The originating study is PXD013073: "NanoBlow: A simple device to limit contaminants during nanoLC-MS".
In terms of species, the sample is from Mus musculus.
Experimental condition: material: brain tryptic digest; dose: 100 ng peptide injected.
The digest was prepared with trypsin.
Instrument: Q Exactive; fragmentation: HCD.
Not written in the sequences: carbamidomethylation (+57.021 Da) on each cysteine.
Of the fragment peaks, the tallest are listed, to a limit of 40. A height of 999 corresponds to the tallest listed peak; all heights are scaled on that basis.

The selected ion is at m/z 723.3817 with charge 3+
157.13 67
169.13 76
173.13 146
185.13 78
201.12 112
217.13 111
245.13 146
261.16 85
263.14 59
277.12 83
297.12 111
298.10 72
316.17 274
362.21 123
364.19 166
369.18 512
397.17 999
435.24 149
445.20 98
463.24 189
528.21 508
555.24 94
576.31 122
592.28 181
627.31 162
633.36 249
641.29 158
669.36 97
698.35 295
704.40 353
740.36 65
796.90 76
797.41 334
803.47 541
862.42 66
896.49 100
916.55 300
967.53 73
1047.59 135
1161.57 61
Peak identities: y5 627.31 | y6 +A 698.35 | y7 +V 797.41 | y8 +V 896.49 | y9 +A 967.53 | y16++ 796.90 | b2 +TV 201.12 | b3 +Y 364.19 | a2 173.13
Putative IDs:
- TVYVLPVGDADAAVVATTSYR (prob. 90%)
PTMs: none
Precursor error: +3.3 ppm
Share of listed intensity explained: 19%
Backbone bonds with an ion: 8 of 20
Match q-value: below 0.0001
Protein: MAP6 domain-containing protein 1 (Map6d1, Q14BB9)
Protein positions: 107-127
Order not shown by the fragments: T1-V2, V4-L5, P6-A12, T17-R21